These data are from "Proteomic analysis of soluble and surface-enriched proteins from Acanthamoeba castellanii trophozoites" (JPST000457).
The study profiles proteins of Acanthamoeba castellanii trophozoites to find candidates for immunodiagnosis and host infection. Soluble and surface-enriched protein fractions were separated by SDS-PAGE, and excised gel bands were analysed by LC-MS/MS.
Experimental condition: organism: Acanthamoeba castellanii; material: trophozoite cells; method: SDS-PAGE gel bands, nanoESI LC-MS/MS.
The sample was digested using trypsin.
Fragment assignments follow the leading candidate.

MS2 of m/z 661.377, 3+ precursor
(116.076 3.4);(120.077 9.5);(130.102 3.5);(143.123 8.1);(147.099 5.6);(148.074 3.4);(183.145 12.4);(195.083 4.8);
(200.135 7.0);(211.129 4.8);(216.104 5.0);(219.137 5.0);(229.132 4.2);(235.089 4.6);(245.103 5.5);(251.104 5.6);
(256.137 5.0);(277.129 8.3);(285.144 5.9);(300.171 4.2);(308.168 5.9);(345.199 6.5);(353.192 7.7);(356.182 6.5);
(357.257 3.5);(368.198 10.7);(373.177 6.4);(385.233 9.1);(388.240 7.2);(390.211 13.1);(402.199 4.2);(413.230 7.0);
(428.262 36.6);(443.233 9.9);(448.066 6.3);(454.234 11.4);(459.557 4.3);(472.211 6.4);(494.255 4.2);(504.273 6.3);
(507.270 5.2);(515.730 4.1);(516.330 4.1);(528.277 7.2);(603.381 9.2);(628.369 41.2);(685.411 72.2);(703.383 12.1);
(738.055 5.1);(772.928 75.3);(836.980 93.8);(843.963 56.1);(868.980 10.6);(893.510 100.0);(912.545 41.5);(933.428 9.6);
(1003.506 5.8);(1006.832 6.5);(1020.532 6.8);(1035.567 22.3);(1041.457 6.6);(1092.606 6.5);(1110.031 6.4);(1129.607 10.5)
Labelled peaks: no assignments
Candidate: no confident match